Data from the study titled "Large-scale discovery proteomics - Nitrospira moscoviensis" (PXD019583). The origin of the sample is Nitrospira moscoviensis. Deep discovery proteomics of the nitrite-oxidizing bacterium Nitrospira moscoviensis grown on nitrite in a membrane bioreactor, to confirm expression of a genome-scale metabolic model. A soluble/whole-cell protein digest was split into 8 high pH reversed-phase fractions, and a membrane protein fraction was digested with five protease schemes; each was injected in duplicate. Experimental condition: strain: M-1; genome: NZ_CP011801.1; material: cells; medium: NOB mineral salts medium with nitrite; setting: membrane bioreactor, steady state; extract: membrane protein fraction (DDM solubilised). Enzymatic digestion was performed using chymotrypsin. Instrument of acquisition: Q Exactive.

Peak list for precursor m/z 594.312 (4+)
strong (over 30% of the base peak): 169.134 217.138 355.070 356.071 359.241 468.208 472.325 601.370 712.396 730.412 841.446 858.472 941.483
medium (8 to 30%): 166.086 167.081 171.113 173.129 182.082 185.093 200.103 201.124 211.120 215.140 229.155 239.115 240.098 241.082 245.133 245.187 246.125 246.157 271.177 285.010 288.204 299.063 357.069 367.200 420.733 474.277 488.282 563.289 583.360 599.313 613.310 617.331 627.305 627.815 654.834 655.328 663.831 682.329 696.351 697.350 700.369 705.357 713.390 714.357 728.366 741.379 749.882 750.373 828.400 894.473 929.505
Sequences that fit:
#1 QQDKQRLMGGTTTAQEEIARL (confidence 0.90)
PTMs: none | Elemental formula: C97H168N32O35S | Share of listed intensity explained: 52% | Cleavages seen: 7 of 20 | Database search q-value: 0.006 | Source protein: OmpA-like domain-containing protein (NITMOv2_2507, A0A0K2GD97) | Taxon: Nitrospira moscoviensis | Neutral mass: 2373.219 Da | Stretches of unproven order: Q1-T13, R20-L21
Peak labels: y2 (288.204) | y3 (359.241) | y4 (472.325) | y5 (601.370) | y6 (730.412) | y7 (858.472) | y8 (929.505) | b19+++ (696.351) | y2-NH3 (271.177) | y5-H2O (583.360) | y6-H2O (712.396) | y6-NH3 (713.390) | y7-NH3 (841.446) | y7-H2O++ (420.733) | b2-H2O (239.115) | b2-NH3 (240.098) | b11-H2O++ (613.310) | b12-H2O++ (663.831) | b13-H2O++ (714.357) | b14-H2O++ (749.882) | b14-NH3++ (750.373) | int AQ (200.103) | int LM-CO (217.138) | int LM (245.133)